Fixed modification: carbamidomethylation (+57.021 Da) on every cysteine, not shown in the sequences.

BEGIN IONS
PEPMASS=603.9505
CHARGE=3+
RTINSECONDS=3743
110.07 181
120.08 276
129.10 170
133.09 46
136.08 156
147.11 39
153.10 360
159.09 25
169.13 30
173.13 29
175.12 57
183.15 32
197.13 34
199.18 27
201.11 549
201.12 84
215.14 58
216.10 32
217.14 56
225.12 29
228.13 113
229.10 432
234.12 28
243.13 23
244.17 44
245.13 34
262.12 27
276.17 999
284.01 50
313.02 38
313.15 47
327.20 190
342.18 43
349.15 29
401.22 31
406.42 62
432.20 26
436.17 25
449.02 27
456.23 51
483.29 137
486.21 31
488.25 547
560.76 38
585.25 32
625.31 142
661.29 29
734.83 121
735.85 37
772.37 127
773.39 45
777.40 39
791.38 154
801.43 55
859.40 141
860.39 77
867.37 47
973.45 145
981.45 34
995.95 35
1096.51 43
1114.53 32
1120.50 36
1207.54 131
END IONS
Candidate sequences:
#1 PMLNFSFNSFHPDTR | 0.99
Modified residues: none | Molecular formula: C82H116N22O23S | Calculated monoisotopic mass: 1808.8304 Da | Share of listed intensity explained: 66% | Source protein: Peroxynitrite isomerase THAP4 (THAP4, Q8WY91) | Position in protein: 462-476
Ions assigned: 110.07 is H immonium | 120.08 is F immonium | 175.12 is y1 | 201.11 is a2 | 217.14 is internal ML-28 | 228.13 is internal LN | 229.10 is b2 | 234.12 is internal NF-28 | 245.13 is internal ML | 262.12 is internal NF | 276.17 is y2 | 313.15 is y5(2+) | 342.18 is b3 | 349.15 is internal NFS | 456.23 is b4 | 486.21 is internal NSFH | 488.25 is y4 | 560.76 is y9(2+) | 625.31 is y5 | 734.83 is y12(2+) | 772.37 is y6 | 791.38 is y13(2+) | 859.40 is y7 | 973.45 is y8 | 1120.50 is y9 | 1207.54 is y10

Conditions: Sample: Homo sapiens. How were the ions fragmented? By HCD.